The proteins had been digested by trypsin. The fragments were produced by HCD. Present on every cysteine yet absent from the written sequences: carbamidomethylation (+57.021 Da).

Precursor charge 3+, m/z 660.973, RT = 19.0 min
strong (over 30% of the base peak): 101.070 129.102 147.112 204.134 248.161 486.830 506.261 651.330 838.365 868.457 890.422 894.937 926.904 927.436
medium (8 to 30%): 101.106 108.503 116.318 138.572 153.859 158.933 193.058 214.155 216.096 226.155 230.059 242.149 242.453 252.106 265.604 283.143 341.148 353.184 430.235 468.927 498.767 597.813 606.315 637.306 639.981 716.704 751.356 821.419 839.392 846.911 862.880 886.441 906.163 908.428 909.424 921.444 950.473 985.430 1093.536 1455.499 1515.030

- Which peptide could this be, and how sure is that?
  KPDREEIQM[Oxidation]SNMGSNTK (confident, 99%)

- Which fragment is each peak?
  147.112,y1
248.161,y2
506.261,y5
637.306,y6
838.365,y8
926.904,y16(2+)
226.155,b2
868.457,b7
498.767,b8(2+)
129.102,y1-18
101.106,a1
101.070,imm(Q)

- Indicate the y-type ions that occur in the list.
  y1, y2, y5, y6, y8 and y16.